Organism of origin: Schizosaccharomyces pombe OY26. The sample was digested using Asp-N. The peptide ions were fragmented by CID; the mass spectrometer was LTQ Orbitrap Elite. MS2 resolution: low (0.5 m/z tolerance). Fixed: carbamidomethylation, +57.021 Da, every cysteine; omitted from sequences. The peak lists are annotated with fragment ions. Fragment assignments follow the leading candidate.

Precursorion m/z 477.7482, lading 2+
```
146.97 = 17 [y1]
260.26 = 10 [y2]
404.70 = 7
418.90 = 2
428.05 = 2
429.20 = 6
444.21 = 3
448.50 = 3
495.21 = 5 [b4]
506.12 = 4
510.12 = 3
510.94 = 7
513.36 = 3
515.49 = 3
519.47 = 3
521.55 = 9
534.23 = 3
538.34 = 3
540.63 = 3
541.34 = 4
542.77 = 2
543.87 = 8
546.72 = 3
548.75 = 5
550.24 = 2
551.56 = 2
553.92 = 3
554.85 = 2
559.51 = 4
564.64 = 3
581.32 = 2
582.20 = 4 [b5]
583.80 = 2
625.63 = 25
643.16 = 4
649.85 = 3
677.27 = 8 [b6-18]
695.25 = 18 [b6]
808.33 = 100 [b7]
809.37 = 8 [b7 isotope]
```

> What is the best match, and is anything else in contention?
DHLESLIQ
Certainty: firm, 99%

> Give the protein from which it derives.
Putative aldehyde dehydrogenase-like protein C21C3 (SPBC21C3.15c, Q9P7K9), residues 322 to 329.

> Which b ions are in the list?
b4, b5, b6 and b7.

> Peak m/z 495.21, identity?
The m/z 495.21 peak is b4, meaning the first 4 residues (DHLE), charge 1+.